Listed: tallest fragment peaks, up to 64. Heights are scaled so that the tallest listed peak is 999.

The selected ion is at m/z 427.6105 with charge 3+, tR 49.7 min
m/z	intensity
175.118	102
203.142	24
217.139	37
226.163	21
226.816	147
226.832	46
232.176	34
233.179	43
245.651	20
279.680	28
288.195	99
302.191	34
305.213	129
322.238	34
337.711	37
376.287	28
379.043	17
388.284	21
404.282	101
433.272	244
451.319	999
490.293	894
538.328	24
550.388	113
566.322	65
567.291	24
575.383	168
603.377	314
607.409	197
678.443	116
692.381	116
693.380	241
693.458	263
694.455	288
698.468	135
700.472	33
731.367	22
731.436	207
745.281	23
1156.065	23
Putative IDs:
  (tmtpro)-QGIAGVK(tmtpro) (prob. 99%)
Modifications: a TMTpro tag on the N-terminus and a TMTpro tag on K7; Elemental formula: C45[13C]14H103N11[15N]4O15; Mass error: -1.0 ppm; Residues whose order the peaks leave open: none
What each peak is: [(226.163, "y1++"), (305.213, "tag ion"), (433.272, "b1"), (451.319, "y1"), (490.293, "b2"), (550.388, "y2"), (575.383, "a3"), (603.377, "b3"), (607.409, "y3"), (678.443, "y4"), (731.436, "b5")]

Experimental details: Digestion enzyme: trypsin. Data acquired on Orbitrap Fusion Lumos.